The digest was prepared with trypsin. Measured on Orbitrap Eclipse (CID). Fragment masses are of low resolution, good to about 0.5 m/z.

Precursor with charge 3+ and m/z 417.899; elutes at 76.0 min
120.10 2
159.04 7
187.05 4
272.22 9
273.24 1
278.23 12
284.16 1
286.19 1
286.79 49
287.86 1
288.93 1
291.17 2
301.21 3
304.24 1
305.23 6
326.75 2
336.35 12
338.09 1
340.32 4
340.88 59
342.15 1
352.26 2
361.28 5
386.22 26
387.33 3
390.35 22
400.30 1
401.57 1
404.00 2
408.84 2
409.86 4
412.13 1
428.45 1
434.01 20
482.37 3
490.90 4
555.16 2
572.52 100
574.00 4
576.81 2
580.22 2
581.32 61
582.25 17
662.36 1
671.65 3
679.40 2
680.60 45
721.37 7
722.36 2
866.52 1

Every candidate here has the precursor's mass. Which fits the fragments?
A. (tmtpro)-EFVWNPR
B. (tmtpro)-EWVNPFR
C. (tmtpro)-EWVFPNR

A

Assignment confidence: 0.99
Ions assigned:
159.04: immonium W
272.22: y2
286.79: y4²⁺
336.35: y5²⁺
340.88: b3²⁺
386.22: y3
387.33: y3 isotope
409.86: y6²⁺
434.01: b4²⁺
490.90: b5²⁺
572.52: y4
581.32: b2
582.25: b2 isotope
680.60: b3